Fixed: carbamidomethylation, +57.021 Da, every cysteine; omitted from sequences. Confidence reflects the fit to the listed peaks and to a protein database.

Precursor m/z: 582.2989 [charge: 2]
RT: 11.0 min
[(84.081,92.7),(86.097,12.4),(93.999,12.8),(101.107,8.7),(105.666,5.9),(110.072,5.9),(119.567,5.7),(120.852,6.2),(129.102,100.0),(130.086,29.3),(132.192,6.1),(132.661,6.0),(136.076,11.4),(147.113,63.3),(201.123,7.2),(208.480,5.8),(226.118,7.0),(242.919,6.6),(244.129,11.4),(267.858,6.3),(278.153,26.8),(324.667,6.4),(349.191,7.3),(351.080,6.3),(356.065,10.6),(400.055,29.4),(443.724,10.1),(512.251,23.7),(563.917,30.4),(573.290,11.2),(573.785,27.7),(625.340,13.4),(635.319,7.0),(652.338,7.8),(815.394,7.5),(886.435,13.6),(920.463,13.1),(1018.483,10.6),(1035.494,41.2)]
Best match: KDTGHIYAMK - very strong
PTMs: none | Error: +2.4 ppm | Bond coverage: 7 of 9 | Source protein: Serine/threonine-protein kinase 38-like (STK38L, Q9Y2H1) | Position in protein: 110-119 | Taxon: Homo sapiens | Precursor neutral mass: 1162.583 Da
Matched peaks:
147.11	y1 +K
278.15	y2 +M
349.19	y3 +A
512.25	y4 +Y
625.34	y5 +I
920.46	y8 +TGH
1035.49	y9 +D
244.13	b2 +KD
652.34	b6
815.39	b7 +Y
886.44	b8 +A
443.72	b8++
129.10	y1-H2O
130.09	y1-NH3
1018.48	y9-NH3
226.12	b2-H2O
635.32	b6-NH3
101.11	a1
573.29	precursor-H2O++
573.79	precursor-NH3++
84.08	imm. K-NH3
86.10	imm. L/I
110.07	imm. H
136.08	imm. Y

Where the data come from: The origin of the sample is Homo sapiens. Sample conditions: strain: A549; material: cells; treatment: TNF-alpha; extract: FLAG-TNF receptor complex pull-down, in-gel digestion; method: SILAC labelling; fraction: 5. The peptides result from digestion with trypsin. Ion dissociation was performed by HCD.